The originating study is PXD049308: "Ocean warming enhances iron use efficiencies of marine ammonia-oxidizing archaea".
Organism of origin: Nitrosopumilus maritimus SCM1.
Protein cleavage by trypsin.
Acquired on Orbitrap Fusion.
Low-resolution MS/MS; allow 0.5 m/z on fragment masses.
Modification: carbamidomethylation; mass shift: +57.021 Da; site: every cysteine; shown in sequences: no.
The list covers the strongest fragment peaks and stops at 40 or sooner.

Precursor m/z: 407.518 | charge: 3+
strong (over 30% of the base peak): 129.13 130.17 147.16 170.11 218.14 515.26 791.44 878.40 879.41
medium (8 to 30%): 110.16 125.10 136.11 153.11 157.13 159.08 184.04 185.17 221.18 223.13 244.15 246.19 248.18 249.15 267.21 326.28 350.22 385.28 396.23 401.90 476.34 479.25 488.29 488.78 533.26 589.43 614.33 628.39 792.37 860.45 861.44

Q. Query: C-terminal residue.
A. That is lysine (K).

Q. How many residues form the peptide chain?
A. The peptide is 10 residues long.

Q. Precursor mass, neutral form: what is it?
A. Mass (neutral) 1219.532 Da, computed as (m/z − 1.00728) × 3.

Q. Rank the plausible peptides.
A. NMPSYNEHTK
Probability correct: 0.99
Close rivals: -

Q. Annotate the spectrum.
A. 110.16 -> immonium H, 129.13 -> y1-H2O, 136.11 -> immonium Y, 147.16 -> y1, 218.14 -> a2, 246.19 -> b2, 248.18 -> y2, 385.28 -> y3, 396.23 -> y6 2+, 401.90 -> precursor-H2O 3+, 488.29 -> y8 2+, 628.39 -> y5, 791.44 -> y6, 792.37 -> y6 M+1, 860.45 -> y7-H2O, 861.44 -> y7-H2O M+1, 878.40 -> y7, 879.41 -> y7 M+1

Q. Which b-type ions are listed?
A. b2.